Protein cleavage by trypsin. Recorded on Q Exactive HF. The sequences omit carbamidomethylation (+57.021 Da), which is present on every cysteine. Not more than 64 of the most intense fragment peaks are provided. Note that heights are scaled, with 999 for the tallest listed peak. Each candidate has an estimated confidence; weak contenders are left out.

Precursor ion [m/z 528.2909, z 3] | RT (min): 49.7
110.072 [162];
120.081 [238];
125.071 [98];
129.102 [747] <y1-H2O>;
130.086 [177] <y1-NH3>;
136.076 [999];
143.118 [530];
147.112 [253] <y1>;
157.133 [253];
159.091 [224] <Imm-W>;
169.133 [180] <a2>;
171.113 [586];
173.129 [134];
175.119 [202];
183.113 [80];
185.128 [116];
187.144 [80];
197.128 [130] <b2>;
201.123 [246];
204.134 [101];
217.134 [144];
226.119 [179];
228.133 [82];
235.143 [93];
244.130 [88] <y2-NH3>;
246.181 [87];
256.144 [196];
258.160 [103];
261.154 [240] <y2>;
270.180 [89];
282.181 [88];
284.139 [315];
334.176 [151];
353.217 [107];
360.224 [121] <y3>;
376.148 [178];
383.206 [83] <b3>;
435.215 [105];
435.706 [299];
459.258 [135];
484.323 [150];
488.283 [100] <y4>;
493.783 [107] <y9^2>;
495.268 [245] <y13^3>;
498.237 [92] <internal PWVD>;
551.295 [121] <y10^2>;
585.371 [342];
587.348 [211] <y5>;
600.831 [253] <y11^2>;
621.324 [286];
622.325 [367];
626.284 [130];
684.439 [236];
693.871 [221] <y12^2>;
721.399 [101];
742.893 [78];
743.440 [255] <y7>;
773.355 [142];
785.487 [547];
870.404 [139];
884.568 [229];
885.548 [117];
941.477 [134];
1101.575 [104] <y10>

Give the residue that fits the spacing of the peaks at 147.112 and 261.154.
Taking the difference yields 114.042, in agreement with asparagine (N), residue mass 114.043.

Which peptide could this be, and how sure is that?
VPWVDDKGVVQVNK 0.99